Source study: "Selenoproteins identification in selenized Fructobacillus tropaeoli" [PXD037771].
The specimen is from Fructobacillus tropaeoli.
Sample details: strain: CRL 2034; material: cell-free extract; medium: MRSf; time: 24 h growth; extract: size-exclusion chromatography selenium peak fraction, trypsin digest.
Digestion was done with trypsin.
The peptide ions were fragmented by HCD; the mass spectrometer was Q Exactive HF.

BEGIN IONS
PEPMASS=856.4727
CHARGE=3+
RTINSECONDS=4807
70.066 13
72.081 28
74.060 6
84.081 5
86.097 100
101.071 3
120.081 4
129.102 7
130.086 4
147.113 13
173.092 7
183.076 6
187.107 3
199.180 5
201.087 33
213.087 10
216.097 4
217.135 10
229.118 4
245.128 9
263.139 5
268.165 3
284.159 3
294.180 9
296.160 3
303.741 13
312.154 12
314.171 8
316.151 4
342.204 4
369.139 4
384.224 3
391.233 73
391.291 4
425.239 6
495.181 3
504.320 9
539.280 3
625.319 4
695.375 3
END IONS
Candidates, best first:
  EALPDVLNGVILDTGGASVELIPFK (confidence 90%)
PTMs: none
Formula: C117H191N27O37
Theoretical neutral mass: 2566.3894 Da
Precursor error: +2.7 ppm
Bonds covered: 7 of 24
Order not fixed by the main ion series: E1-A2, P4-V6, L7-L21
Ion assignments:
- immonium P, 70.07
- immonium V, 72.08
- y1++, 74.06
- immonium K-NH3, 84.08
- immonium L/I, 86.10
- immonium F, 120.08
- y1-H2O, 129.10
- y1-NH3, 130.09
- y1, 147.11
- a2, 173.09
- b2-H2O, 183.08
- internal SV, 187.11
- b2, 201.09
- internal PD, 213.09
- internal TGG, 216.10
- internal PF-CO, 217.14
- internal LD, 229.12
- internal PF, 245.13
- y2, 294.18
- b3-H2O, 296.16
- internal PDV, 312.15
- b3, 314.17
- internal SVE, 316.15
- internal ILD, 342.20
- internal VLNG, 384.22
- y3, 391.23
- internal LPDV, 425.24
- y4, 504.32
- internal PDVLN, 539.28
- b6, 625.32